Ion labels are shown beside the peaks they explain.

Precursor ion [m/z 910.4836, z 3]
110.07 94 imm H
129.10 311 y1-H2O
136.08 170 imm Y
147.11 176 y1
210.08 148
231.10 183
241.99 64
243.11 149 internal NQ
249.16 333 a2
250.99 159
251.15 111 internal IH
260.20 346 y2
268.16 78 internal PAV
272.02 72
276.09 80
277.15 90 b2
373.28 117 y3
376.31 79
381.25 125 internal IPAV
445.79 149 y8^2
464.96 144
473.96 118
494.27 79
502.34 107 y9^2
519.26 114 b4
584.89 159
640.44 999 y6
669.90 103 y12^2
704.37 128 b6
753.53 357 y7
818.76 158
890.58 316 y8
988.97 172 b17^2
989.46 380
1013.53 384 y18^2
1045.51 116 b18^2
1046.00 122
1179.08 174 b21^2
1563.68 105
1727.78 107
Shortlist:
#1 LYNQGKPVNFDDYGDIHIPAVILK | 0.90
Elemental formula: C127H193N31O36
Monoisotopic mass: 2728.4225 Da
Precursor error: +2.4 ppm
Backbone bonds with an ion: 11 of 23
Observed mass: 2728.429 Da

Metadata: Organism of origin: Homo sapiens. Proteolytic enzyme: trypsin. The technique used to fragment the peptides was HCD.